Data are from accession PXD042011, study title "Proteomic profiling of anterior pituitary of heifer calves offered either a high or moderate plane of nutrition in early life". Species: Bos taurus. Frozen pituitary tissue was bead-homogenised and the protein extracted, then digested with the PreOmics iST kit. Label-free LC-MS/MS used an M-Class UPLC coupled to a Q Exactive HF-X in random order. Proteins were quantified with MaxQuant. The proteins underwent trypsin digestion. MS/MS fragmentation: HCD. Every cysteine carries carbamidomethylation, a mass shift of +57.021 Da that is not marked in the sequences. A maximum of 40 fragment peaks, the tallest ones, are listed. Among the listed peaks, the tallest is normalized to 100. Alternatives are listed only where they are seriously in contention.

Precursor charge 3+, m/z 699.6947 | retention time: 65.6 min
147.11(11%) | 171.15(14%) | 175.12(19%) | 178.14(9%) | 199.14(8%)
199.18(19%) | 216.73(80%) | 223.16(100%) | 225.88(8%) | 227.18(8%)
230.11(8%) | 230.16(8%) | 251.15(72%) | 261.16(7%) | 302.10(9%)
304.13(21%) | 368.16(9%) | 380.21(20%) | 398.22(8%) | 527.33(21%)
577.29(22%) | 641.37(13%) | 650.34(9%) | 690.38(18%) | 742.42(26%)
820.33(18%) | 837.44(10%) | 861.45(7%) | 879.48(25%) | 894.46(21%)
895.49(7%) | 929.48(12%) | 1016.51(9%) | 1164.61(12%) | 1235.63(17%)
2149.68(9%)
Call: HIFYGMIADGIHTNPAALR
Match probability: 99%
Modified residues: none; Molecular formula: C95H145N27O25S; Monoisotopic mass: 2096.0626 Da; Precursor mass error: -0.1 ppm; Bond coverage: 8 of 18; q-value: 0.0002; Source protein: N-acetylglucosamine-6-phosphate deacetylase (AMDHD2, A7MBC0); Neutral mass: 2096.062 Da; Stretches of unproven order: H1-I2, Y4-A8, D9-I11, P15-L18
Fragment matches: a2 at 223.16; b2 at 251.15; y7 at 742.42; y8 at 879.48; y5 at 527.33; b3-H2O at 380.21; y1 at 175.12; y6 at 641.37; y11 at 1164.61; int. FYG at 368.16; b3 at 398.22; int. IF at 261.16
Another precursor seems to contribute: KFDGPCDPCQGFLSDLSR [z=3] - y5 at 577.29; y6 at 690.38; b7 at 820.33; y7 at 837.44; y8 at 894.46